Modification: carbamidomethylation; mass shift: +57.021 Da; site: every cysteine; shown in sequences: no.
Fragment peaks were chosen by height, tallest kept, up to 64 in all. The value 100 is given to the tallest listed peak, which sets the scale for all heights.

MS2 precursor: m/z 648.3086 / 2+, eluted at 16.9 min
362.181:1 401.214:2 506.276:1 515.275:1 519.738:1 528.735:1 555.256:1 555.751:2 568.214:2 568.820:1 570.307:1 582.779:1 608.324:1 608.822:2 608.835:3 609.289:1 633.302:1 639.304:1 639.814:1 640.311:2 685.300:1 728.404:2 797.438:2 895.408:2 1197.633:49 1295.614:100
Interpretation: SVASLNRS[Phospho]PER, probability 90%
Modified residues: phosphorylation on S8 | Molecular formula: C49H87N18O21P | Theoretical neutral mass: 1294.6031 Da | Bonds covered: 4 of 10 | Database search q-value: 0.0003 | Taxon: Homo sapiens | Residues whose order the peaks leave open: S1-V2, S4-R7, P9-R11
Ion assignments:
parent 1295.614
b8-H3PO4 797.438
y4 568.214
b8 895.408
b7 728.404
y3 401.214
y9(2+) 555.256
y9-H3PO4(2+) 506.276
y8(2+) 519.738
parent-H2O(2+) 639.304

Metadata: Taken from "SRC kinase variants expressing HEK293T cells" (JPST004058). The specimen is from Homo sapiens. Sample conditions: strain: HEK293T; material: cell lysate; extract: TiO2 phosphopeptide enrichment. The digesting enzyme was trypsin.